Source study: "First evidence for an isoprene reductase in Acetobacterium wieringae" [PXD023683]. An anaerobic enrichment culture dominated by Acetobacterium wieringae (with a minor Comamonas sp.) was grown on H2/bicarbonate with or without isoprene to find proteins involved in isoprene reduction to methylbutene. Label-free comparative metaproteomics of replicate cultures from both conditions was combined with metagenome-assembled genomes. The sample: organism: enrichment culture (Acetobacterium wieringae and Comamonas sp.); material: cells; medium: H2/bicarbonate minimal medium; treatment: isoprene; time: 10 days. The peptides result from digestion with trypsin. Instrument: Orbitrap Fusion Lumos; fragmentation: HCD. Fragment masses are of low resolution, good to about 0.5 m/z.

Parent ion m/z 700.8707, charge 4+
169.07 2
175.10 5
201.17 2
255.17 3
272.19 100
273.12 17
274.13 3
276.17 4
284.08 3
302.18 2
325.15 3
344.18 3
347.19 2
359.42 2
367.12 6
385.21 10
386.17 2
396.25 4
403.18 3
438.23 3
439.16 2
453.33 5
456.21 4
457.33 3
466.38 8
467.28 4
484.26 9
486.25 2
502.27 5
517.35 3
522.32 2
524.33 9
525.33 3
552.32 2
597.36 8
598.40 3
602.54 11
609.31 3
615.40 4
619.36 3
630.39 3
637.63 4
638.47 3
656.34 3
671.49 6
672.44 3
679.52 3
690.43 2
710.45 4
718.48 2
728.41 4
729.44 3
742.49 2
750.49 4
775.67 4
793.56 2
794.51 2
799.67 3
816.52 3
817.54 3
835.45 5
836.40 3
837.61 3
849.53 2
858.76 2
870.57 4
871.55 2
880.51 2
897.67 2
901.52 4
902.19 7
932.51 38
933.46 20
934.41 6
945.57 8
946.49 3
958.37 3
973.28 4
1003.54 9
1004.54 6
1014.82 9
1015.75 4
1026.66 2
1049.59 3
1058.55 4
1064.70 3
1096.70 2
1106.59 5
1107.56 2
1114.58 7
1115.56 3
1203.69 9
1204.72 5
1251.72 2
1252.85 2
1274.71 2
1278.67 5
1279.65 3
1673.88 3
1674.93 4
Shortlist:
* EGDTVLIKPNLAFQAPPESHAVVDPR (firm, 99%)
Modified residues: none | Chemical formula: C125H198N34O39 | Monoisotopic mass: 2799.4555 Da | Error: -0.7 ppm | Matched intensity: 38% | Backbone bonds with an ion: 15 of 25 | Precursor neutral mass: 2799.454 Da
Fragment matches:
169.07  b2-H2O
175.10  y1
255.17  y2-NH3
272.19  y2
302.18  b3
385.21  b4-H2O
386.17  b4-H2O isotope
403.18  b4
484.26  b5-H2O
486.25  y4
502.27  b5
597.36  b6-H2O
598.40  b6-H2O isotope
602.54  y11++
615.40  b6
656.34  y6
728.41  b7
793.56  y7
880.51  y8
1049.59  b10-H2O
1106.59  y10
1107.56  y10 isotope
1203.69  y11
1204.72  y11 isotope
1251.72  b12
1252.85  b12 isotope
1274.71  y12